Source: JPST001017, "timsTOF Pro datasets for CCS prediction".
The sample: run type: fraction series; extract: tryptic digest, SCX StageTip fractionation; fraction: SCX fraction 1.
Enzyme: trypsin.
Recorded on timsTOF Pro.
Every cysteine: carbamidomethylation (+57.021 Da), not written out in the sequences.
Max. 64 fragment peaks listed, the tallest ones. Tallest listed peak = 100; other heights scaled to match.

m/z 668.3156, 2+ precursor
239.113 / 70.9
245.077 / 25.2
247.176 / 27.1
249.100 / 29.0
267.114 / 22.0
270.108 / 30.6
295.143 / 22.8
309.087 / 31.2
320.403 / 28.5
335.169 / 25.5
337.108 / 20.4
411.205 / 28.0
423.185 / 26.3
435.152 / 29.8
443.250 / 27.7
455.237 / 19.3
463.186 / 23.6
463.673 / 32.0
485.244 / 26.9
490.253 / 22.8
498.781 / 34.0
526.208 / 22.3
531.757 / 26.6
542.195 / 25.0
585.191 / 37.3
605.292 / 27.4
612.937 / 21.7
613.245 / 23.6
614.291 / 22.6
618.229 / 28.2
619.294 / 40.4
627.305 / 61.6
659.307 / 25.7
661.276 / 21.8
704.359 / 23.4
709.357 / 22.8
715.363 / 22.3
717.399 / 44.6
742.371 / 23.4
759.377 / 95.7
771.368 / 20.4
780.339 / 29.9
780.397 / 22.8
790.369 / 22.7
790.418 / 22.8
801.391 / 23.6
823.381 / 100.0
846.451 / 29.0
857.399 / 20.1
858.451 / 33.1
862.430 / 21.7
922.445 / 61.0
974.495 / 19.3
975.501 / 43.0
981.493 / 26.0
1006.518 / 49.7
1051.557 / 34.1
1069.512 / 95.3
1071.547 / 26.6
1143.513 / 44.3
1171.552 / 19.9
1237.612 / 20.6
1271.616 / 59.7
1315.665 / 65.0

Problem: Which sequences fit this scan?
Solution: {"HEFVTLEGM(ox)EK": "high"}

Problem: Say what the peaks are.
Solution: 423.185 = y3, 823.381 = y7, 922.445 = y8, 1069.512 = y9, 614.291 = b5, 463.186 = y4-NH3, 759.377 = y7-CH4SO, 858.451 = y8-CH4SO, 249.100 = b2-H2O, 709.357 = b6-H2O, 239.113 = a2, 659.307 = precursor-H2O++

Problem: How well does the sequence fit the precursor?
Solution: That is an error of -0.8 ppm, since the calculated m/z is 668.3161.

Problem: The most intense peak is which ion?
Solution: m/z 823.381 corresponds to y7, i.e. the last 7 residues (TLEGMEK), charge 1+.

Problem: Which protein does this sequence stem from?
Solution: Peptidase T (pepT, P65804), residues 382 to 392.